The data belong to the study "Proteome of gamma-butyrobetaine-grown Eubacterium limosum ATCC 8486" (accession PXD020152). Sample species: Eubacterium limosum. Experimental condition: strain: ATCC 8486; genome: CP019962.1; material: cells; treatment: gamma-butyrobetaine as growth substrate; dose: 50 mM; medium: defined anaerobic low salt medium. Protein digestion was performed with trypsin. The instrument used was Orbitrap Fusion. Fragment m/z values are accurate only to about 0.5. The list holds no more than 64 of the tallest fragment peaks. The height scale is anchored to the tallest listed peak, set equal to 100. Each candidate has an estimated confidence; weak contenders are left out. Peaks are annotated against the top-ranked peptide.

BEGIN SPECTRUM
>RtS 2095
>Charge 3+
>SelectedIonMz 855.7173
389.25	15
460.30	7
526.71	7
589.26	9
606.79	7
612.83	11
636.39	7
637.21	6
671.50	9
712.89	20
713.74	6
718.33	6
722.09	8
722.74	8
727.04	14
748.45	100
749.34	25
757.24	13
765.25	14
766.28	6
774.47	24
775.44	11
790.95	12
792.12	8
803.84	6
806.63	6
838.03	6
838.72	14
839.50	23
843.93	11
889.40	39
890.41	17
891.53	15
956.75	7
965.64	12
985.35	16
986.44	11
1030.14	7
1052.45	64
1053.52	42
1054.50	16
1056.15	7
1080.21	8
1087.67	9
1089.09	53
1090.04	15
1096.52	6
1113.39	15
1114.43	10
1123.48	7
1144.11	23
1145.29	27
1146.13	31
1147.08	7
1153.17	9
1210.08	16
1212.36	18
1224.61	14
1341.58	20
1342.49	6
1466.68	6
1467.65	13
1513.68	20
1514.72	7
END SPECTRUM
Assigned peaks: 389.25 is y_3 +IEK | 460.30 is y_4 +A | 589.26 is y_5 +E | 774.47 is y_7 +GQ | 889.40 is y_8 +D | 1052.45 is y_9 +Y | 526.71 is y_9^2 | 1123.48 is y_10 +A | 1224.61 is y_11 +T | 612.83 is y_11^2 | 727.04 is y_13^2 +VE | 790.95 is y_14^2 +Q | 965.64 is y_17^2 +EGY | 1153.17 is y_20^2 +LDF | 636.39 is b_5 | 765.25 is b_6 +E | 985.35 is b_8 +GY | 1113.39 is b_9 +Q | 1212.36 is b_10 +V | 606.79 is b_10^2 | 1341.58 is b_11 +E | 671.50 is b_11^2 | 722.09 is b_12^2 +T | 1513.68 is b_13 +A | 757.24 is b_13^2 | 838.72 is b_14^2 +Y | 1089.09 is b_19^2 | 1210.08 is b_21^2 +IE | 1030.14 is y_18-H2O^2 | 1087.67 is y_19-H2O^2 | 1144.11 is y_20-H2O^2 | 712.89 is b_12-H2O^2 | 748.45 is b_13-H2O^2 | 766.28 is b_6 M+1 | 775.44 is y_7 M+1 | 890.41 is y_8 M+1 | 986.44 is b_8 M+1 | 1114.43 is b_9 M+1 | 1342.49 is b_11 M+1 | 1514.72 is b_13 M+1
Best hit: MELDFEGYQVETAYDGQEAIEK (confidence 99%)
Formula: C112H165N25O42S | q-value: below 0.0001 | Organism: Eubacterium limosum | Order not shown by the fragments: M1-E2, L3-F5, G7-Y8, G16-Q17, I20-E21